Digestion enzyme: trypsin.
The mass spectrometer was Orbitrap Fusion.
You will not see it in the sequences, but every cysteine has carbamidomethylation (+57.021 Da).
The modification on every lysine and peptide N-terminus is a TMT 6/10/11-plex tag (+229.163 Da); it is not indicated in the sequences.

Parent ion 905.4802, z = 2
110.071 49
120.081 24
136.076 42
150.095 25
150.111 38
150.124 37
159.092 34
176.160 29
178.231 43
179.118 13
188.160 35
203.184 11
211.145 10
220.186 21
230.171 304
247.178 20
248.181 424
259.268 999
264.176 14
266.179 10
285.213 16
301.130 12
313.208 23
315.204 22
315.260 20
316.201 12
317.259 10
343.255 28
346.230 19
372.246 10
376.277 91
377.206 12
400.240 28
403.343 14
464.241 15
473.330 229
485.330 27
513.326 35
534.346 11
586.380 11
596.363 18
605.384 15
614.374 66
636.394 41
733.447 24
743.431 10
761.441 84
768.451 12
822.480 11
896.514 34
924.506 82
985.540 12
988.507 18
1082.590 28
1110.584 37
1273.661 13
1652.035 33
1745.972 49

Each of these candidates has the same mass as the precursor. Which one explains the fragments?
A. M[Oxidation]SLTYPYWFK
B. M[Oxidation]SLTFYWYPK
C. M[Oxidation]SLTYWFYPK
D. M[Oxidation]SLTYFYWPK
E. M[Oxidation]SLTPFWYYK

Pick B, M[Oxidation]SLTFYWYPK.

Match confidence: 90%
Peaks accounted for: 376.277 y1 | 473.330 y2 | 636.394 y3 | 822.480 y4 | 985.540 y5 | 377.206 b1 | 464.241 b2 | 988.507 b6 | 400.240 b2-CH4SO | 513.326 b3-CH4SO | 614.374 b4-CH4SO | 761.441 b5-CH4SO | 924.506 b6-CH4SO | 1110.584 b7-CH4SO | 120.081 F immonium | 136.076 Y immonium | 159.092 W immonium | 230.171 intact tag